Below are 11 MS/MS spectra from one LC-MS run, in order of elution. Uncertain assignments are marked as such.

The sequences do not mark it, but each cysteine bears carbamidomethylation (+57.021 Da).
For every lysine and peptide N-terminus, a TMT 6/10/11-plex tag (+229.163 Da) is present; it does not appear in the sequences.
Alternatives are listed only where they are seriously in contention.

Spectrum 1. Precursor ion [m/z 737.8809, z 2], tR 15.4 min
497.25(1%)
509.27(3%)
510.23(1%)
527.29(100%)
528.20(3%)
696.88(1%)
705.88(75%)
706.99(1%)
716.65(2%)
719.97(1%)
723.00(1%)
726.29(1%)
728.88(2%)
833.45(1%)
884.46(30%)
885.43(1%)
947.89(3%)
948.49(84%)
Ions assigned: y5+ = 527.29, b6+ = 948.49, y5-H2O+ = 509.27, parent-H2O++ = 728.88, y5+ M+1 = 528.20
Likeliest peptide: SM[+15.9949]QQLDPSPAR [strong]
Protein's organism: Homo sapiens | Precursor neutral mass: 1473.747 Da

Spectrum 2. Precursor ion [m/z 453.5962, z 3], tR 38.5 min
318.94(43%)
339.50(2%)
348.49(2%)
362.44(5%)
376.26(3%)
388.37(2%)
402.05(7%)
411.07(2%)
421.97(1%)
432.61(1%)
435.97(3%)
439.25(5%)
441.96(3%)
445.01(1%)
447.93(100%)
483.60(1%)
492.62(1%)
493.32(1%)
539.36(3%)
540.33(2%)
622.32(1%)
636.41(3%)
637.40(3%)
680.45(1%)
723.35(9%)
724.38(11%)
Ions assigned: y1+ = 376.26, y2+ = 539.36, y3+ = 636.41, y3++ = 318.94, b4+ = 622.32, b5+ = 723.35, parent-H2O+++ = 447.93
Likeliest peptide: YTAGTPYK [strong]
Protein's organism: Homo sapiens | Precursor neutral mass: 1357.767 Da

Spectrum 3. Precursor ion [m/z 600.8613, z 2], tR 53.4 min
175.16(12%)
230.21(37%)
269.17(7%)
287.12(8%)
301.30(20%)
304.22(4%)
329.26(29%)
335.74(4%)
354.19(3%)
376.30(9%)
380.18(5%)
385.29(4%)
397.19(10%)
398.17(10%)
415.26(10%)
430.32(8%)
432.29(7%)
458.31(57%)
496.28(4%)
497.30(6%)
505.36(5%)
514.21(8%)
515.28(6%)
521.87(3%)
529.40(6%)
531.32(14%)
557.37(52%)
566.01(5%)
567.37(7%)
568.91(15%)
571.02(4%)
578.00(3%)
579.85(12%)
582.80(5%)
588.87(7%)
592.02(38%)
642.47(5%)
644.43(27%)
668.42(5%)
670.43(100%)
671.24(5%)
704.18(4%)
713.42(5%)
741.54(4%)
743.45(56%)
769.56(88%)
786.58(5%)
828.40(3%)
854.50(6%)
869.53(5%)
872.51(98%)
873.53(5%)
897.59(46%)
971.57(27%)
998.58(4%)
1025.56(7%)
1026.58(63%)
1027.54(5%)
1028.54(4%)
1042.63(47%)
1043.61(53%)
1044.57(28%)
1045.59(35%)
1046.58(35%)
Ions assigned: y1+ = 175.16, y2+ = 304.22, y3+ = 432.29, y4+ = 531.32, y5+ = 644.43, y6+ = 743.45, y7+ = 872.51, b1+ = 329.26, b2+ = 458.31, b3+ = 557.37, b4+ = 670.43, b5+ = 769.56, b6+ = 897.59, b7+ = 1026.58, y2-NH3+ = 287.12, y3-NH3+ = 415.26, y4-NH3+ = 514.21, y7-H2O+ = 854.50, a1+ = 301.30, a2+ = 430.32, a3+ = 529.40, a4+ = 642.47, a5+ = 741.54, parent-H2O++ = 592.02, b4+ M+1 = 671.24, y7+ M+1 = 873.53, b7+ M+1 = 1027.54
Likeliest peptide: VEVIVQER [very strong]
Protein's organism: Homo sapiens | Precursor neutral mass: 1199.708 Da

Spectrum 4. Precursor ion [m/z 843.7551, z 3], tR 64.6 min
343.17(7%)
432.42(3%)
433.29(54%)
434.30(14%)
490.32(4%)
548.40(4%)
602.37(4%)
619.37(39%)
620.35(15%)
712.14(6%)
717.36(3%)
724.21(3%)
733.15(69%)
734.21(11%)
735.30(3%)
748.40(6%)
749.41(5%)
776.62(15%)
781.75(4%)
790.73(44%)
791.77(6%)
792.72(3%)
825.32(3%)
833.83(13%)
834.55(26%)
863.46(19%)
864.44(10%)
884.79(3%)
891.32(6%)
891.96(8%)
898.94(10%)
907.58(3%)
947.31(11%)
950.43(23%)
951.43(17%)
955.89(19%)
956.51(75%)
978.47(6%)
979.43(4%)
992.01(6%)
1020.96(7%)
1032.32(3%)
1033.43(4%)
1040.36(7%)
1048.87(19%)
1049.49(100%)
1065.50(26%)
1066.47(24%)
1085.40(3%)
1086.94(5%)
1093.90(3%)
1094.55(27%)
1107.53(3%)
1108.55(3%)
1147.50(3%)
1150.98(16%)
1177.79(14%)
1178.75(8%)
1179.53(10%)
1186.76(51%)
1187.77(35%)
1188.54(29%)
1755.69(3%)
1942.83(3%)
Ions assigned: y2+ = 433.29, y3+ = 548.40, y6+ = 863.46, y6++ = 432.42, y7+ = 978.47, y8+ = 1107.53, y9++ = 733.15, y10++ = 790.73, y12++ = 891.32, y14++ = 1020.96, y15++ = 1093.90, b1+ = 343.17, b2+ = 490.32, b4+ = 748.40, b6+ = 950.43, b7+ = 1065.50, b8++ = 712.14, b9++ = 776.62, b10++ = 833.83, b14++ = 1048.87, y5-NH3+ = 717.36, y4+ or b3+ = 619.37, y13++ or b12++ = 955.89, y2+ M+1 = 434.30, y6+ M+1 = 864.44, b6+ M+1 = 951.43, y7+ M+1 = 979.43
Likeliest peptide: LFEESDDKEDEDADGK [very strong]
Protein's organism: Homo sapiens | Precursor neutral mass: 2528.243 Da

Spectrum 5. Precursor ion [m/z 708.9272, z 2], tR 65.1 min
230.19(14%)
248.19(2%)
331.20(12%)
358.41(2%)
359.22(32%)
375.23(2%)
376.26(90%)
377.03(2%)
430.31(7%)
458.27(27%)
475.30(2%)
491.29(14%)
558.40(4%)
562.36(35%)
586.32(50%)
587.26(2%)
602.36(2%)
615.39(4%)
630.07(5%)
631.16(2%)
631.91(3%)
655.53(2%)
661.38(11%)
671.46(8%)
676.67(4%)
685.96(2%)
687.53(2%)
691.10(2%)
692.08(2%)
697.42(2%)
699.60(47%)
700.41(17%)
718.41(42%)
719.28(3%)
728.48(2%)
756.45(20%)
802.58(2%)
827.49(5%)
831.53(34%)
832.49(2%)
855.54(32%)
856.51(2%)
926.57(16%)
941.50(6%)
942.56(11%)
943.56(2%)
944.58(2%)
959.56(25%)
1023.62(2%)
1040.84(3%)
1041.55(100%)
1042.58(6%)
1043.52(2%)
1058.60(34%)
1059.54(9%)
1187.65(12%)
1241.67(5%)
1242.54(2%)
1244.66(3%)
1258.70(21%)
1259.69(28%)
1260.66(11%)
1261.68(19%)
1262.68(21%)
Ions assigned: y1+ = 376.26, y2+ = 491.29, y3+ = 562.36, y4+ = 661.38, y5+ = 718.41, y6+ = 831.53, y7+ = 959.56, y8+ = 1058.60, b1+ = 359.22, b2+ = 458.27, b3+ = 586.32, b5+ = 756.45, b6+ = 855.54, b7+ = 926.57, b8+ = 1041.55, y7-H2O+ = 941.50, y7-NH3+ = 942.56, a1+ = 331.20, a2+ = 430.31, a3+ = 558.40, a4+ = 671.46, a6+ = 827.49, b3+ M+1 = 587.26, y5+ M+1 = 719.28, y6+ M+1 = 832.49, b6+ M+1 = 856.51, y7-NH3+ M+1 = 943.56, b8+ M+1 = 1042.58, y8+ M+1 = 1059.54
Likeliest peptide: EVQLGVADK [very strong]
Protein's organism: Homo sapiens | Precursor neutral mass: 1415.840 Da

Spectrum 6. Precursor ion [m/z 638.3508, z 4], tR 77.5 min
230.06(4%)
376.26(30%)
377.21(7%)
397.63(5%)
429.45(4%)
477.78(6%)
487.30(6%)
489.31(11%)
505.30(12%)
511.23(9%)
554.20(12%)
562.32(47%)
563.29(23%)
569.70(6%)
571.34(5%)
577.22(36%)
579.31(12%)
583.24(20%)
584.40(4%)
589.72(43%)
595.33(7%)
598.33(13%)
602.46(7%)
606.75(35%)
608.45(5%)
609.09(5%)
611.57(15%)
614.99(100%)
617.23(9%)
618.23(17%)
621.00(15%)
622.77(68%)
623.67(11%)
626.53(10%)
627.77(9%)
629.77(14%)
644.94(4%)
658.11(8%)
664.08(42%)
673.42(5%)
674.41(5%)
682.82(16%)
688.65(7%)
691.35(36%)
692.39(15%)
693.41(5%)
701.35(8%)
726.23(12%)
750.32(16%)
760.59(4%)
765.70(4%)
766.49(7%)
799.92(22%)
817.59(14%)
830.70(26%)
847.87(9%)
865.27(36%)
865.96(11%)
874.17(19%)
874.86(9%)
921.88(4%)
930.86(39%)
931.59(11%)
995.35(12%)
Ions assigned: y1+ = 376.26, y2+ = 505.30, y3+ = 562.32, y4+ = 691.35, y11++ = 874.86, b8++ = 701.35, b10++ = 830.70, b11++ = 874.17, b12++ = 930.86, b13++ = 995.35, y2-H2O+ = 487.30, y4-H2O+ = 673.42, b3-H2O+ = 583.24, y1+ M+1 = 377.21, y3+ M+1 = 563.29, b3-H2O+ M+1 = 584.40, y4+ M+1 = 692.39
Likeliest peptide: IEENSLKEEESIEGEK [very strong]
Protein's organism: Homo sapiens | Precursor neutral mass: 2549.374 Da

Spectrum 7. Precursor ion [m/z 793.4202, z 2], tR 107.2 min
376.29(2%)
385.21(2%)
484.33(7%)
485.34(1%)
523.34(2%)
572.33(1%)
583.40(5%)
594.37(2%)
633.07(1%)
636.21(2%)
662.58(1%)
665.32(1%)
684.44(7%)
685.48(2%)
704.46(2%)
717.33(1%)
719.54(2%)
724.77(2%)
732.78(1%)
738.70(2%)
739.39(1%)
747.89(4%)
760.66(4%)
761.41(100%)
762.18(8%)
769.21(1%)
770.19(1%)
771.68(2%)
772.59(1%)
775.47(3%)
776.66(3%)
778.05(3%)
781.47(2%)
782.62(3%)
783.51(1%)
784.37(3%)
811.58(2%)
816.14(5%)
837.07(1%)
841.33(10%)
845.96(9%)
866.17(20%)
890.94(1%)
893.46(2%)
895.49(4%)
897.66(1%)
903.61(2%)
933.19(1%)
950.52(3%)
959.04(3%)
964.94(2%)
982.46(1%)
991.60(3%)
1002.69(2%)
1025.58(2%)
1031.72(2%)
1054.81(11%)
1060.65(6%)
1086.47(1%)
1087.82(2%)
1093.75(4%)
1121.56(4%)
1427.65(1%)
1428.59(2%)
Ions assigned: y1+ = 376.29, y7+ = 950.52, parent-H2O++ = 784.37
Likeliest peptide: GMM[+15.9949]AGPMAAFK [weak]; else GM[+15.9949]MAGPMAAFK [very weak]
Localization is not certain.
Protein's organism: Homo sapiens | Precursor neutral mass: 1584.826 Da

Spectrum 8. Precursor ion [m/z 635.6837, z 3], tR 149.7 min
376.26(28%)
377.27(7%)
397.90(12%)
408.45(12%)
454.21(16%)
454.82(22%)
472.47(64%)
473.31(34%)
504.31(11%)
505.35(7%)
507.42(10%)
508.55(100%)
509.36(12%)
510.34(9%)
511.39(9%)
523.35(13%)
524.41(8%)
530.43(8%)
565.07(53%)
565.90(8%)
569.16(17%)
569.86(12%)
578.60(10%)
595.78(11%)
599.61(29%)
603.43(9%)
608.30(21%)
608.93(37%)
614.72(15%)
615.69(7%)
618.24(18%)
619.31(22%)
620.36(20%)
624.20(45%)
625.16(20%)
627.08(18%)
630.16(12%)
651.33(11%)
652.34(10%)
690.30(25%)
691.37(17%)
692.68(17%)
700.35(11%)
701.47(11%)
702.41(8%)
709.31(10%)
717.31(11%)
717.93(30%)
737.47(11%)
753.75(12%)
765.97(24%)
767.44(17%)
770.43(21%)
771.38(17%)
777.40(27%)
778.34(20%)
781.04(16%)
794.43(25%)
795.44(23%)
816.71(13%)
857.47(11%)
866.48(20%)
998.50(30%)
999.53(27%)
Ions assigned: y4+ = 472.47, y5+ = 619.31, y6+ = 690.30, y7+ = 777.40, b8++ = 508.55, b9++ = 565.07, b10++ = 608.30, b12++ = 717.31, b13++ = 765.97, b14++ = 816.71, a2+ = 376.26, a3+ = 504.31
Likeliest peptide: SSQVAIEALSAM[+15.9949]PTVR [strong]
Protein's organism: Homo sapiens | Precursor neutral mass: 1904.029 Da

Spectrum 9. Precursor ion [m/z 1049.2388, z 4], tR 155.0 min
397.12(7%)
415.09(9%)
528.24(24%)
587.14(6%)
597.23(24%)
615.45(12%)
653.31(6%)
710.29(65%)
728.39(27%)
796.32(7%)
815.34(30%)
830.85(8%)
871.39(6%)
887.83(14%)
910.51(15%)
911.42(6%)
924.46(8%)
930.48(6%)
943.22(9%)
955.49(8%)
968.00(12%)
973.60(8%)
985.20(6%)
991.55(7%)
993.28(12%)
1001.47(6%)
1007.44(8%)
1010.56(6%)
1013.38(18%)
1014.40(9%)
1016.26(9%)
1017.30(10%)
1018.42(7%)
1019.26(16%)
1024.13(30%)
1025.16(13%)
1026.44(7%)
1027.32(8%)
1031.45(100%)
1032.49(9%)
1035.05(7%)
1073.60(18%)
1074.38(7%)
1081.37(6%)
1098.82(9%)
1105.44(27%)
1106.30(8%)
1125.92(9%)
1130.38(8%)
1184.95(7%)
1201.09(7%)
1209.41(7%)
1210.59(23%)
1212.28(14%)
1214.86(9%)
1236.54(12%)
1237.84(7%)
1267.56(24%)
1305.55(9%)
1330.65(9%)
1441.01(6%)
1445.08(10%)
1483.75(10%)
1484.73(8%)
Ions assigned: y8+ = 924.46, y13+ = 1305.55, y17++ = 830.85, y18++ = 887.83, y20++ = 993.28, b13++ = 796.32, b17++ = 1024.13, b18++ = 1105.44, b20++ = 1210.59, b21++ = 1267.56, y28++ or b25++ = 1445.08
Likeliest peptide: GLAPLHWADDDGNPTEQYPLNPNGSPGGVAGICSCDGR [weak]
Precursor neutral mass: 4192.926 Da

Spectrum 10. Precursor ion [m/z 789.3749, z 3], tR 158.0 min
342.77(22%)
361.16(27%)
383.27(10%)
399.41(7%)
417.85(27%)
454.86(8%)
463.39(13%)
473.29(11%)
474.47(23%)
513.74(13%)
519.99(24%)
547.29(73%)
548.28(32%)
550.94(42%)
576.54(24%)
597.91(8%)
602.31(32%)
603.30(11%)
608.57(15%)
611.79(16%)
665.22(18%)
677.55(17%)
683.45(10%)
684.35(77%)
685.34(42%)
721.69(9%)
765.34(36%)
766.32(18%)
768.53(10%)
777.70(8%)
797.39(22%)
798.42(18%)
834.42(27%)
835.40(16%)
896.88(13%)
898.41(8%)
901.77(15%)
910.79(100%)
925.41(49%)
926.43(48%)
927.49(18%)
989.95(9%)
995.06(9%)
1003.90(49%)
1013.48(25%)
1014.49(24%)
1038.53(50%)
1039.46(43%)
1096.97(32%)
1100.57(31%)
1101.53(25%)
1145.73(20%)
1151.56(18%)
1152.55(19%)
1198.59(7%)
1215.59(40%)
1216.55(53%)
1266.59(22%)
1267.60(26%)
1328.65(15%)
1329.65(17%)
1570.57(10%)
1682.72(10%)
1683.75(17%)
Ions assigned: y2+ = 361.16, y3+ = 547.29, y4+ = 684.35, y4++ = 342.77, y5+ = 797.39, y5++ = 399.41, y6+ = 926.43, y7+ = 1013.48, y8+ = 1100.57, y8++ = 550.94, y9+ = 1215.59, y9++ = 608.57, y10+ = 1328.65, y10++ = 665.22, y11++ = 721.69, b2+ = 473.29, b3+ = 602.31, b4+ = 765.34, b4++ = 383.27, b5+ = 925.41, b5++ = 463.39, b6+ = 1038.53, b6++ = 519.99, b7+ = 1151.56, b7++ = 576.54, b8+ = 1266.59, b9++ = 677.55, b12+ = 1682.72, b13++ = 910.79, b14++ = 1003.90, b15++ = 1096.97, y6-H2O++ = 454.86, y9-NH3+ = 1198.59, y3+ M+1 = 548.28, b3+ M+1 = 603.30, y4+ M+1 = 685.34, b4+ M+1 = 766.32, y6+ M+1 = 927.49, y8+ M+1 = 1101.53
Likeliest peptide: NEEYCLLDSSEIHWWR [very strong]
Protein's organism: Homo sapiens | Precursor neutral mass: 2365.103 Da

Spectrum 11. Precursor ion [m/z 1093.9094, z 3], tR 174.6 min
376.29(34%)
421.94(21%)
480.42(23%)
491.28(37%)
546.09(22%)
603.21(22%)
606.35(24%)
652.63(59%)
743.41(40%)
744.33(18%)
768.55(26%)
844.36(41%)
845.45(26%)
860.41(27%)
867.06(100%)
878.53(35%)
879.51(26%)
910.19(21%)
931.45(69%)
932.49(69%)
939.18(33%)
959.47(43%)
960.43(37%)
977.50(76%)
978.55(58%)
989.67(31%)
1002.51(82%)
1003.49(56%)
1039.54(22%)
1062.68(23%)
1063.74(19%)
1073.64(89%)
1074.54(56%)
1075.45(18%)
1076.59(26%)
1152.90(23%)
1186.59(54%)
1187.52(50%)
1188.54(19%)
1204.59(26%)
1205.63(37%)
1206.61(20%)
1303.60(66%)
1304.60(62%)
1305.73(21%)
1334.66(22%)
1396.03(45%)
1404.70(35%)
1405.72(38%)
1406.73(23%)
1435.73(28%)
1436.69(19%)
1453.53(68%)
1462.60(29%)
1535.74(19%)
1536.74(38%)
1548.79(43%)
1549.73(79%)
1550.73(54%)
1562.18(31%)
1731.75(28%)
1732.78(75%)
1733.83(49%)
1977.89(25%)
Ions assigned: y1+ = 376.29, y2+ = 491.28, y3+ = 606.35, y4+ = 743.41, y5+ = 844.36, y6+ = 931.45, y7+ = 1002.51, y8+ = 1073.64, y9+ = 1186.59, y12+ = 1535.74, y15++ = 910.19, b4+ = 603.21, b7+ = 878.53, b8+ = 977.50, b10+ = 1204.59, b11+ = 1303.60, b12+ = 1404.70, b14+ = 1548.79, b7-H2O+ = 860.41, b8-H2O+ = 959.47, a9+ = 1062.68, y12++ or y20+++ = 768.55, y4+ M+1 = 744.33, y5+ M+1 = 845.45, b8+ M+1 = 978.55, y7+ M+1 = 1003.49, y8+ M+1 = 1074.54, y9+ M+1 = 1187.52, b11+ M+1 = 1304.60, b12+ M+1 = 1405.72
Likeliest peptide: NASTSTSVINVTGSPVTTFLAASTHDDK [very strong]
Protein's organism: Homo sapiens | Precursor neutral mass: 3278.706 Da

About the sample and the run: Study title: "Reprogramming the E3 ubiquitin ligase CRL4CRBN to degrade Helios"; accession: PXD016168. Sample organism: Homo sapiens. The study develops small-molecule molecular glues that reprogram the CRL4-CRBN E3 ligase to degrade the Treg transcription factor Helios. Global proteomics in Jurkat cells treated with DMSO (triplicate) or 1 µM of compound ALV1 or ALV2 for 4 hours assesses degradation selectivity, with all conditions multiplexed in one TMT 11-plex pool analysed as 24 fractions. Sample conditions: run type: fraction series; strain: Jurkat; material: cells; health: T-cell acute lymphoblastic leukemia cell line; time: 4 hours; tmt channels: vehicle (DMSO) x3, ALV1 1 µM, ALV2 1 µM; fraction: 2. For digestion, trypsin was used. Fragmentation was carried out by CID, with Orbitrap Fusion Lumos as the instrument. The fragment scans are low resolution (about ±0.5 m/z).